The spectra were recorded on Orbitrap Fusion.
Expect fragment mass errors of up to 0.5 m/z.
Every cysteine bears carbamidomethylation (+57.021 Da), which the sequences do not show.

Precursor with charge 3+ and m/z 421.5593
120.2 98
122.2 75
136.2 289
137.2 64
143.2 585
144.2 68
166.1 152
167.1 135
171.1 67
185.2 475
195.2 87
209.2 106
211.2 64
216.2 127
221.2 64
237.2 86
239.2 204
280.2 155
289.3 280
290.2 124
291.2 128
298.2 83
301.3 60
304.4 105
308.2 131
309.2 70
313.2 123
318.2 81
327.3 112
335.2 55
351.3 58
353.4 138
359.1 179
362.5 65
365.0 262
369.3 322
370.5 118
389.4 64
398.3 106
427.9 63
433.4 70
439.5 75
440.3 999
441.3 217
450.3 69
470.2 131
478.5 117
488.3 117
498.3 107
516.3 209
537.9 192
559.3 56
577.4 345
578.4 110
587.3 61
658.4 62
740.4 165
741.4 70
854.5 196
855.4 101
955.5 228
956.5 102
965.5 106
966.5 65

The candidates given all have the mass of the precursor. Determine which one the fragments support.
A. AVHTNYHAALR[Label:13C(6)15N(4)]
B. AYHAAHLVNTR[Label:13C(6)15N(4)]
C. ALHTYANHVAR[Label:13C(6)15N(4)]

Answer: A
Ion matches (b and y): 15 for A, 2 for B and 1 for C.

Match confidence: confident
Assignments: 136.2 [immonium Y], 143.2 [a2+], 171.1 [b2+], 185.2 [y1+], 280.2 [a3+ or y2-H2O+], 289.3 [y5++], 298.2 [y2+], 308.2 [b3+], 351.3 [y3-H2O+], 365.0 [y9+++], 369.3 [y3+], 427.9 [y7++], 440.3 [y4+], 441.3 [y4+ isotope], 478.5 [y8++], 537.9 [y9-H2O++], 577.4 [y5+], 578.4 [y5+ isotope], 587.3 [y10-H2O++], 740.4 [y6+], 741.4 [y6+ isotope], 854.5 [y7+], 855.4 [y7+ isotope], 955.5 [y8+], 956.5 [y8+ isotope], 965.5 [b9+], 966.5 [b9+ isotope]